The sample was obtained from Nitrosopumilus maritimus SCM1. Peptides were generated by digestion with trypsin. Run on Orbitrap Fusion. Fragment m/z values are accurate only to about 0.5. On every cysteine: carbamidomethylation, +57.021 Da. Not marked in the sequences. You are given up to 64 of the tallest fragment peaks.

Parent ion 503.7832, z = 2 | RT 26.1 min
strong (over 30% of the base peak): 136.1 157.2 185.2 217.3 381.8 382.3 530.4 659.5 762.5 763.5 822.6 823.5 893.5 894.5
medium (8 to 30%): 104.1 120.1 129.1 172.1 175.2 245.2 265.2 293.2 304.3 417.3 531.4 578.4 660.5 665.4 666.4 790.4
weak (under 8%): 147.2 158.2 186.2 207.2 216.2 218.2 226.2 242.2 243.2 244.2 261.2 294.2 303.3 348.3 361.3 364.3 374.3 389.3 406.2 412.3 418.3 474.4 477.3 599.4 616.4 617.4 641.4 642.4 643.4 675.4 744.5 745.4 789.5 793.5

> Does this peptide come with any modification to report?
No reportable modification.

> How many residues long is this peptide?
Number of residues: 8.

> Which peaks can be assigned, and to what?
175.2 → y1
304.3 → y2
417.3 → y3
530.4 → y4
659.5 → y5
822.6 → y6
893.5 → y7
185.2 → b2
348.3 → b3
477.3 → b4
641.4 → y5-H2O
157.2 → a2
675.4 → a6
136.1 → Imm-Y
418.3 → y3 M+1
531.4 → y4 M+1
660.5 → y5 M+1
823.5 → y6 M+1
894.5 → y7 M+1

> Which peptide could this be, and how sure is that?
LAYELLER
Confidence: 0.99

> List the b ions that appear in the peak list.
b2, b3 and b4.